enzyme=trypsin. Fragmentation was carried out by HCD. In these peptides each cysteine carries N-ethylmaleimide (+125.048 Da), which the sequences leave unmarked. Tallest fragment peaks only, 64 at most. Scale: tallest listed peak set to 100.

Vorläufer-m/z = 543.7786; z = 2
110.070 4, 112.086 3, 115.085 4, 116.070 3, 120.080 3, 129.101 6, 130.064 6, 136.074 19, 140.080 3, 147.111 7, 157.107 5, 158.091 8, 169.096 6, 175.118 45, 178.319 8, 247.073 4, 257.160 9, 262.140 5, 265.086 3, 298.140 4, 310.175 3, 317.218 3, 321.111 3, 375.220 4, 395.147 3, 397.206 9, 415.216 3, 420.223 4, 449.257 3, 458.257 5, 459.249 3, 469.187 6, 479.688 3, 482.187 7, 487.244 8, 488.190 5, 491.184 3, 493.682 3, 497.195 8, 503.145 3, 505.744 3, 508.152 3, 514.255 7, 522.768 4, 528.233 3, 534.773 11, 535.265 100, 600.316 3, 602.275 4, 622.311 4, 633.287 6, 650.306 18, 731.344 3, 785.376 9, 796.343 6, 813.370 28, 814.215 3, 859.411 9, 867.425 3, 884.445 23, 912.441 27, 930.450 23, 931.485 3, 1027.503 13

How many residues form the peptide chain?
Peptide length = 8 residues.

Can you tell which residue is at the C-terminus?
Arginine, R.

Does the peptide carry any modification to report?
No, none.

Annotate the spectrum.
- 175.118: y1 +R
- 600.316: y4 +YYV
- 859.411: y6 +QM
- 930.450: y7 +A
- 487.244: b4
- 650.306: b5 +Y
- 813.370: b6 +Y
- 912.441: b7 +V
- 157.107: y1-H2O
- 158.091: y1-NH3
- 257.160: y2-NH3
- 420.223: y3-NH3
- 633.287: b5-NH3
- 796.343: b6-NH3
- 459.249: a4
- 622.311: a5
- 785.376: a6
- 884.445: a7
- 534.773: p-H2O++
- 535.265: p-NH3++
- 112.086: Imm-R-NH3
- 136.074: Imm-Y

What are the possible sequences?
RAQMYYVR
Certainty: very strong, 99%
Lower-ranked matches: n/a

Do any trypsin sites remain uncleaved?
1 altogether: after R1.

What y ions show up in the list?
y1, y4, y6 and y7.

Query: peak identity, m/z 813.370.
m/z 813.370 = b6; the first 6 residues (RAQMYY), charge 1+.

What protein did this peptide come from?
RHTO0S05e05182g1_1 (RHTO0S_05e05182g, A0A061ATU2, Rhodotorula toruloides), residues 204 to 211 (not unique: other genes encoding it, 2).